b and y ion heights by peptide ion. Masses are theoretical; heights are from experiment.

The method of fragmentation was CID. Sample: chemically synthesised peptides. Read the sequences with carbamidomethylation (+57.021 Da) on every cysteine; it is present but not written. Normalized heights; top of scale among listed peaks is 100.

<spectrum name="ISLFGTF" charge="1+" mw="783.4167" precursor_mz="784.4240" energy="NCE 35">
<mass>619.345 461.276 584.308 471.224 518.297 314.207 671.340 267.134 324.155</mass>
<I>100.0 57.1 51.0 44.9 20.4 14.3 10.2 6.1 4.1</I>
<assignment>"b6" "b4" "y5" "y4" "b5" "b3" "y6" "y2" "y3"</assignment>
</spectrum>

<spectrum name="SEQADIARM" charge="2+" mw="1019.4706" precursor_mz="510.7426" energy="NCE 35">
<mass>436.217 402.705 676.345 377.197 804.403 605.308 490.281 345.140 871.427 217.082 306.159 338.676 416.178 644.289 715.326 467.227 531.205</mass>
<I>100.0 56.7 50.0 43.3 40.0 36.7 33.3 30.0 26.7 23.3 23.3 23.3 23.3 23.3 16.7 13.3 10.0</I>
<assignment>"b8++" "y7++" "y6" "y3" "y7" "y5" "y4" "b3" "b8" "b2" "y2" "y6++" "b4" "b6" "b7" "y8++" "b5"</assignment>
</spectrum>

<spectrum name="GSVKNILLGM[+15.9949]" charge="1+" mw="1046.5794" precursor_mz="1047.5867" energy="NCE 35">
<mass>825.519 882.541 712.435 599.351 804.465 486.267 676.370 903.533 449.243 336.159 372.224 562.327</mass>
<I>100.0 46.0 40.0 26.0 10.0 6.0 6.0 4.0 3.0 2.0 2.0 2.0</I>
<assignment>"b8" "b9" "b7" "b6" "y7" "b5" "y6" "y8" "y4" "y3" "b4" "y5"</assignment>
</spectrum>

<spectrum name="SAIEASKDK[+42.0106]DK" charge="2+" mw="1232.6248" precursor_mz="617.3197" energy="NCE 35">
<mass>538.285 833.436 762.399 432.245 962.479 544.267 1087.527 547.272 802.394 481.743 675.367 272.160 401.203 472.240 972.500 687.367 417.222 559.272 573.804 1075.563 262.140 401.701 344.187</mass>
<I>100.0 89.0 79.0 50.0 49.0 48.0 46.0 37.0 32.0 27.0 21.0 18.0 16.0 16.0 13.0 12.0 9.0 8.0 8.0 8.0 3.0 3.0 1.0</I>
<assignment>"y9++" "y7" "y6" "y3" "y8" "b10++" "b10" "y4" "b8" "y8++" "y5" "b3" "b4" "b5" "b9" "b7" "y7++" "b6" "y10++" "y9" "y2" "b8++" "b7++"</assignment>
</spectrum>

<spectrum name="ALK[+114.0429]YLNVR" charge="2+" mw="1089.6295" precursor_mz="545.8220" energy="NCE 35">
<mass>453.761 664.378 427.266 388.230 501.314 906.516 703.414 590.330 510.303 916.525 274.187 175.119 409.232 817.457 185.128 458.766</mass>
<I>100.0 71.0 47.0 20.0 20.0 12.0 11.0 9.0 8.0 6.0 5.0 4.0 3.0 3.0 1.0 1.0</I>
<assignment>"y6++" "y5" "b3" "y3" "y4" "y6" "b5" "b4" "y7++" "b7" "y2" "y1" "b6++" "b6" "b2" "b7++"</assignment>
</spectrum>

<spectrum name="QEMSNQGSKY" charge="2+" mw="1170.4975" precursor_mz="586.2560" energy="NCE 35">
<mass>783.363 454.230 914.404 696.331 457.705 310.176 182.081 397.208 495.719 862.336 258.108 389.149 990.431 718.282 775.304 392.185 522.227 476.181 1043.446 348.669 590.224</mass>
<I>100.0 83.0 55.0 44.0 43.0 41.0 25.0 21.0 20.0 15.0 11.0 10.0 9.0 6.0 6.0 4.0 3.0 2.0 2.0 1.0 1.0</I>
<assignment>"y7" "y4" "y8" "y6" "y8++" "y2" "y1" "y3" "b9++" "b8" "b2" "b3" "b9" "b6" "b7" "y7++" "y9++" "b4" "y9" "y6++" "b5"</assignment>
</spectrum>

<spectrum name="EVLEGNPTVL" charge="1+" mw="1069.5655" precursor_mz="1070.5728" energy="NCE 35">
<mass>939.478 842.462 642.309 840.410 429.271 729.378 471.245 543.314 600.335 739.362 941.530</mass>
<I>100.0 14.0 12.0 9.0 8.0 3.0 2.0 2.0 2.0 1.0 1.0</I>
<assignment>"b9" "y8" "b6" "b8" "y4" "y7" "b4" "y5" "y6" "b7" "y9"</assignment>
</spectrum>

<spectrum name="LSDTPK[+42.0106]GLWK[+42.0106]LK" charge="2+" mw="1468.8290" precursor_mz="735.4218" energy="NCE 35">
<mass>1053.646 527.326 786.487 616.382 577.850 417.198 430.302 854.462 1323.731 684.356 1154.693 1210.647 1040.541 956.593 635.364 678.880 260.197 729.466 1269.720 316.150 662.369 478.800 605.827</mass>
<I>100.0 78.0 38.0 29.0 25.0 20.0 15.0 14.0 14.0 10.0 10.0 10.0 8.0 7.0 6.0 6.0 5.0 5.0 5.0 3.0 2.0 1.0 1.0</I>
<assignment>"y8" "y8++" "y6" "y4" "y9++" "b4" "y3" "b8" "b11" "b6" "y9" "b10" "b9" "y7" "y10++" "y11++" "y2" "y5" "y10" "b3" "b11++" "y7++" "b10++"</assignment>
</spectrum>

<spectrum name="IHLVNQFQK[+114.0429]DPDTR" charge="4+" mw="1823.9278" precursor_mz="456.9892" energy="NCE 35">
<mass>487.239 244.627 488.246 669.352 446.570 478.921 560.773 426.740 423.209 353.206 276.167 705.404 490.769 374.184 408.228 391.194 416.870 577.346 289.176 603.273 517.263 571.289 302.140 364.234 463.303 325.161 624.802 251.150 611.838 681.823 175.119 525.602 845.411 232.155 550.946 852.473</mass>
<I>100.0 99.0 87.0 86.0 78.0 60.0 58.0 38.0 35.0 29.0 28.0 21.0 17.0 15.0 13.0 12.0 9.0 9.0 8.0 8.0 7.0 7.0 5.0 5.0 5.0 4.0 4.0 3.0 3.0 3.0 2.0 2.0 2.0 1.0 1.0 1.0</I>
<assignment>"y7++" "y4++" "y4" "b10++" "b10+++" "b11+++" "y8++" "b7++" "y6++" "b6++" "y2" "b6" "b8++" "y8+++" "b9+++" "y3" "y9+++" "b5" "b5++" "y5" "b12+++" "y13+++" "y5++" "b3" "b4" "y7+++" "y9++" "b2" "b9++" "y10++" "y1" "y12+++" "y6" "b4++" "b13+++" "b7"</assignment>
</spectrum>

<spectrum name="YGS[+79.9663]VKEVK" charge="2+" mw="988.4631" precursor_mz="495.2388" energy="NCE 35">
<mass>246.181 744.296 385.196 487.159 843.365 602.387 388.090 503.319 221.092 375.224 413.707 615.254 147.113 769.386 826.407 422.186</mass>
<I>100.0 62.0 16.0 15.0 14.0 12.0 7.0 7.0 6.0 5.0 4.0 4.0 3.0 3.0 3.0 1.0</I>
<assignment>"y2" "b6" "y6++" "b4" "b7" "y5" "b3" "y4" "b2" "y3" "y7++" "b5" "y1" "y6" "y7" "b7++"</assignment>
</spectrum>

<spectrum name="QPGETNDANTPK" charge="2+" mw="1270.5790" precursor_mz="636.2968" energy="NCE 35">
<mass>345.213 627.273 226.119 927.380 244.166 572.267 1028.428 530.293 523.741 860.411 283.140 645.320 1125.481</mass>
<I>100.0 60.0 24.0 18.0 7.0 7.0 7.0 3.0 2.0 2.0 1.0 1.0 1.0</I>
<assignment>"y3" "b6" "b2" "b9" "y2" "y11++" "b10" "y5" "y10++" "y8" "b3" "y6" "b11"</assignment>
</spectrum>